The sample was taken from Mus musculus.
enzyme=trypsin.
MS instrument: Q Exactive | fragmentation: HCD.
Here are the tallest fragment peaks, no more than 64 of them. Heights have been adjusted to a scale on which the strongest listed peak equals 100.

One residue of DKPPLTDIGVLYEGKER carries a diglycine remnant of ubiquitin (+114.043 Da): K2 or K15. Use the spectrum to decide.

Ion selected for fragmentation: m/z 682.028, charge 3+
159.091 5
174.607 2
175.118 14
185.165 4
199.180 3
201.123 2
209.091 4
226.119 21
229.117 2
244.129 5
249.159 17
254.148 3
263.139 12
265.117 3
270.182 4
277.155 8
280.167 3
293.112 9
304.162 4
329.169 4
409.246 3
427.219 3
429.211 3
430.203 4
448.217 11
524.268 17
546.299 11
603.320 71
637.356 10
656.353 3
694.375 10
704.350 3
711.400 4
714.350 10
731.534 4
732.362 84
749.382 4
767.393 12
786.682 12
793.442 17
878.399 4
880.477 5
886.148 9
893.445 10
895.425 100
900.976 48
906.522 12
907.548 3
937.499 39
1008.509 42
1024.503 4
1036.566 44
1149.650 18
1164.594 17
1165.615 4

On the basis of y4 at 603.320, y5 at 732.362 and y6 at 895.425, the site that fits is K15, not K2. The modification sits at K15, so the peptide is DKPPLTDIGVLYEGK[+114.0429]ER.

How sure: firm
Fragment annotation: y1 (175.118) | y2 (304.162) | y3 (546.299) | y4 (603.320) | y5 (732.362) | y6 (895.425) | y6 2+ (448.217) | y7 (1008.509) | y9 (1164.594) | y15 2+ (900.976) | b2 (244.129) | b7 (767.393) | b8 (880.477) | b9 (937.499) | b10 (1036.566) | b11 (1149.650) | y5-H2O (714.350) | y6-NH3 (878.399) | b2-H2O (226.119) | b7-H2O (749.382) | DI-CO internal (201.123) | DI internal (229.117) | LY-CO internal (249.159) | YE-CO internal (265.117) | IGV internal (270.182) | LY internal (277.155) | YE internal (293.112) | PPLT internal (409.246) | PLTD internal (427.219) | EGK[+114.0429] internal (429.211) | PPLTD internal (524.268) | PPLTDI internal (637.356)